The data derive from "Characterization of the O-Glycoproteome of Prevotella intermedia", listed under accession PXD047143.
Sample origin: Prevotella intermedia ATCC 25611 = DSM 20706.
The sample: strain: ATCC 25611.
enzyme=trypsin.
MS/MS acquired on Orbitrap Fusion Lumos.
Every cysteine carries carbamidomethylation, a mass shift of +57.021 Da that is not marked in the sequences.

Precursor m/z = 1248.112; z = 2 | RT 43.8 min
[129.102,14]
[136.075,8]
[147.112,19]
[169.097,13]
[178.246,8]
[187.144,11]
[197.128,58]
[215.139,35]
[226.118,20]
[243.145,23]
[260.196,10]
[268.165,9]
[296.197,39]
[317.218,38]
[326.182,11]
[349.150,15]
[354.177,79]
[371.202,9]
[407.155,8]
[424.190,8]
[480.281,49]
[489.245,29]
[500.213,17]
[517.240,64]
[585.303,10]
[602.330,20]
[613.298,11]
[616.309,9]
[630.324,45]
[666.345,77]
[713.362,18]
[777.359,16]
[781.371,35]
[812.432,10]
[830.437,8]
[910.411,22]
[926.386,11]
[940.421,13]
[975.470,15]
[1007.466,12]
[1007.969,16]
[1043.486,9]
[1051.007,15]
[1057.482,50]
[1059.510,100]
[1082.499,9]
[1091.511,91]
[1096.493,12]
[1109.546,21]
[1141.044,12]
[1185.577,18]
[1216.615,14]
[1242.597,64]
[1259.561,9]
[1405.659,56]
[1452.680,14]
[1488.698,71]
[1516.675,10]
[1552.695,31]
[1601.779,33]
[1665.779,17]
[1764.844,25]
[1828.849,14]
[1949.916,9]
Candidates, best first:
1) ITVPAGQYIM[Oxidation]YGKFEDGEYGIK: 99%
Theoretical neutral mass: 2494.2090 Da
Explained intensity: 81%
Residues the ladder does not order: I1-T2, P4-A5, G6-Q7, G17-E18
Fragment assignments:
- y1-18, 129.102
- Y immonium, 136.075
- y1, 147.112
- int PA, 169.097
- a2, 187.144
- b2-18, 197.128
- b2, 215.139
- int PAG, 226.118
- y2, 260.196
- int VPA, 268.165
- b3-18, 296.197
- y3, 317.218
- int GQY, 349.150
- int PAGQ, 354.177
- int GEYG, 407.155
- int YIM[Oxidation], 424.190
- y4, 480.281
- int PAGQY, 517.240
- int PAGQYI, 630.324
- y6, 666.345
- y7, 781.371
- b8-18, 812.432
- b8, 830.437
- y8, 910.411
- y17-64(2+), 975.470
- y17(2+), 1007.466
- y17(2+) 13C, 1007.969
- y9, 1057.482
- y19-64(2+), 1059.510
- y19-18(2+), 1082.499
- y19(2+), 1091.511
- y20(2+), 1141.044
- y10, 1185.577
- y11, 1242.597
- y12, 1405.659
- y13-64, 1488.698
- y13, 1552.695
- y14-64, 1601.779
- y14, 1665.779
- y15-64, 1764.844
- y15, 1828.849
- y17-64, 1949.916